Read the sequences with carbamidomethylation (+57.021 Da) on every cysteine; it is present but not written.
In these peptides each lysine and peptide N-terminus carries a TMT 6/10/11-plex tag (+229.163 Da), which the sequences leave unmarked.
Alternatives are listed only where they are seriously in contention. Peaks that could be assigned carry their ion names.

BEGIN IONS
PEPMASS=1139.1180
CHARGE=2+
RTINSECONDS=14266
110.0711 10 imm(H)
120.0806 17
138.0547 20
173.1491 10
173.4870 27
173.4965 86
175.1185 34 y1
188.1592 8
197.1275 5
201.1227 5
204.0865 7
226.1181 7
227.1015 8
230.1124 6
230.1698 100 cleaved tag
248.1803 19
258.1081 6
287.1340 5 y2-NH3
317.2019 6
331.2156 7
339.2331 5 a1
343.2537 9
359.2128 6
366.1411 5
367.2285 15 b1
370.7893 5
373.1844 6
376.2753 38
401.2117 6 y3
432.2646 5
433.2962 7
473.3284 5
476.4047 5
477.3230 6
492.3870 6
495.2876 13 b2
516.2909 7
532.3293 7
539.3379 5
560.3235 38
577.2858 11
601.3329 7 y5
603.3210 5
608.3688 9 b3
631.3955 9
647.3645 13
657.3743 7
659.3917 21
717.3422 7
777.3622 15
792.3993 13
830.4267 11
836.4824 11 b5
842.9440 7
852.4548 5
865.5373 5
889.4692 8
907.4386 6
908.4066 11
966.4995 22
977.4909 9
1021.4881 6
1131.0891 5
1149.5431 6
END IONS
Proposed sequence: HQLVEVIEQLEESLPER, probable
Mods: only the fixed ones; Calculated mass: 2276.2215 Da; Error: -0.0 ppm; Matched intensity: 26%; Order taken from the database: V4-E5, V6-E12, S13-L14, P15-E16

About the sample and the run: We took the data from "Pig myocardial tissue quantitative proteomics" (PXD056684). Sample species: Sus scrofa domesticus. Sample details: strain: Large White; material: myocardial tissue. Enzymatic digestion was performed using trypsin. Peptides were fragmented with HCD and the spectra were recorded on Orbitrap Fusion.